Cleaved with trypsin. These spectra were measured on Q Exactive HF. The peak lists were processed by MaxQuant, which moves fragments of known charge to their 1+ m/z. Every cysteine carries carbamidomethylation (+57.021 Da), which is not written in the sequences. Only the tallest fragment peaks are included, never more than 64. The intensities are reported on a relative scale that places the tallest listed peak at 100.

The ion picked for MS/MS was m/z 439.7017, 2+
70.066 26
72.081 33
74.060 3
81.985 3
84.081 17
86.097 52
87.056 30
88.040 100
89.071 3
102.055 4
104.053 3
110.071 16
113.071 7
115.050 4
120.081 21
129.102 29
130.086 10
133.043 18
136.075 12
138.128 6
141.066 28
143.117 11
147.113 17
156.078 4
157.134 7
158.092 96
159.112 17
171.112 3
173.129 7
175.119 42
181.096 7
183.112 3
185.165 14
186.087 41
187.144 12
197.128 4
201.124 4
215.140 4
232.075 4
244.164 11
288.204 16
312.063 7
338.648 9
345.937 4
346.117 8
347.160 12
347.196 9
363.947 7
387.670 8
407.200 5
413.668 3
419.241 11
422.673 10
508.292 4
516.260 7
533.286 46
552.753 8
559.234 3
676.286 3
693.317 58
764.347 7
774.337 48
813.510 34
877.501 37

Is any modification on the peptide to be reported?
No modifications to list.

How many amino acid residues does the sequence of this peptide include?
7 residues long.

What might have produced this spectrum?
1) NACNMIR (99%)

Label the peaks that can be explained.
175.119: y1
288.204: y2
419.241: y3
533.286: y4
693.317: y5
347.160: y5(2+)
764.347: y6
186.087: b2
346.117: b3
516.260: y4-NH3
676.286: y5-NH3
338.648: y5-NH3(2+)
87.056: a1
158.092: a2
232.075: internal-AC
86.097: imm. L/I
104.053: imm. M
133.043: imm. C(cam)

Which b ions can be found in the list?
b2 and b3.